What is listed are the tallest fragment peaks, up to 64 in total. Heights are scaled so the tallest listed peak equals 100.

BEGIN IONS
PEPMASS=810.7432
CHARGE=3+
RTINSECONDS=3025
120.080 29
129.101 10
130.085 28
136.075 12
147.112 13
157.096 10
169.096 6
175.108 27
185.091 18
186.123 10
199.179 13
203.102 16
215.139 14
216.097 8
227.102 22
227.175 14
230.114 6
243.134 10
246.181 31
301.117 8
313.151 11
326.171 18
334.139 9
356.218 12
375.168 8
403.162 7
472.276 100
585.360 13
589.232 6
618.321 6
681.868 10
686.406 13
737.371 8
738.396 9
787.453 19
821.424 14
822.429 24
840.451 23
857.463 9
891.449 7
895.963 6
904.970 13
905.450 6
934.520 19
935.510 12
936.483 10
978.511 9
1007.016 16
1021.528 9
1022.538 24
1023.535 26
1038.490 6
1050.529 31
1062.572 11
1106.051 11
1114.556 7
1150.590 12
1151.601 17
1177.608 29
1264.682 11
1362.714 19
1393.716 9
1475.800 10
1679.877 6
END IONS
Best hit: TTQSGFEGFLK[Carbamidomethyl]DQFTTLPEVK
Confidence: 0.90
Calculated mass: 2429.2115 Da; Backbone bonds with an ion: 17 of 20; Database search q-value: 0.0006; Source protein: Uricase (Uox, P25688); Residues: 165-185; Measured neutral mass: 2429.208 Da
Labelled peaks: {"147.11": "y1", "246.18": "y2", "472.28": "y4", "585.36": "y5", "686.41": "y6", "787.45": "y7", "934.52": "y8", "1062.57": "y9", "1177.61": "y10", "1362.71": "y11", "681.87": "y11++", "1475.80": "y12", "738.40": "y12++", "1679.88": "y14", "840.45": "y14++", "904.97": "y15++", "978.51": "y16++", "1007.02": "y17++", "1050.53": "y18++", "1114.56": "y19++", "203.10": "b2", "129.10": "y1-H2O", "130.09": "y1-NH3", "895.96": "y15-H2O++", "1106.05": "y19-NH3++", "185.09": "b2-H2O", "313.15": "b3-H2O", "175.11": "a2", "215.14": "int. TL", "216.10": "int. QS", "227.10": "int. PE", "230.11": "int. TQ", "326.17": "int. PEV", "334.14": "int. GFE", "120.08": "F immonium"}

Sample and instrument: Source organism: Mus musculus. The sample: material: liver; extract: carbamyl-lysine peptide immunoenrichment. Digestion protease: trypsin. Setup: Orbitrap Fusion Lumos, HCD.